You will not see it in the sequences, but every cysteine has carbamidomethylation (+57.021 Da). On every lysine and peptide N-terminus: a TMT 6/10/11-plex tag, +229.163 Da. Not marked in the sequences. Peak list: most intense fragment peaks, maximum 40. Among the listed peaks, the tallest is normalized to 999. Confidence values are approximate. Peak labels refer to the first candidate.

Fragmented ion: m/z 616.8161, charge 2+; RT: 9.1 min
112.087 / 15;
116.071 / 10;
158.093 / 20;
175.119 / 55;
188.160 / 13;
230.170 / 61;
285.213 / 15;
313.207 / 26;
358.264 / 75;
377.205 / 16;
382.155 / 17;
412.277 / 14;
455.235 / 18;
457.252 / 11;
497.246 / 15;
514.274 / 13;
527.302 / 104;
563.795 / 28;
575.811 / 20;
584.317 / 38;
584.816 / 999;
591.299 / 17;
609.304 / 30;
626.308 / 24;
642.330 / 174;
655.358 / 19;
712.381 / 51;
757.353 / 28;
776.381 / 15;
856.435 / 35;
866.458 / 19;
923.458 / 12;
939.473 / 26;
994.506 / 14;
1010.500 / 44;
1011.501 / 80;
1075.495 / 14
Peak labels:
175.119 → y1
457.252 → y5
514.274 → y6
642.330 → y8
757.353 → y9
856.435 → y10
377.205 → b1
591.299 → b3
776.381 → b6
158.093 → y1-17
497.246 → y6-17
412.277 → b2-64
527.302 → b3-64
655.358 → b5-64
712.381 → b6-64
866.458 → b8-64
584.816 → precursor-64^2
112.087 → Imm-R-17
230.170 → tag ion
First choice: M[+15.9949]VN[+0.9840]GAGPGGAR (near certain)
Molecular formula: C47[13C]4H86N15[15N]O17S
Theoretical neutral mass: 1231.6182 Da
Error: -0.5 ppm
Measured neutral mass: 1231.618 Da

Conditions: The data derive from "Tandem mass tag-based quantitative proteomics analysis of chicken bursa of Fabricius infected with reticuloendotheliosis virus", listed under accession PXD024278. Sample species: Gallus gallus. Cleavage enzyme: trypsin. Acquisition: HCD on Q Exactive Plus.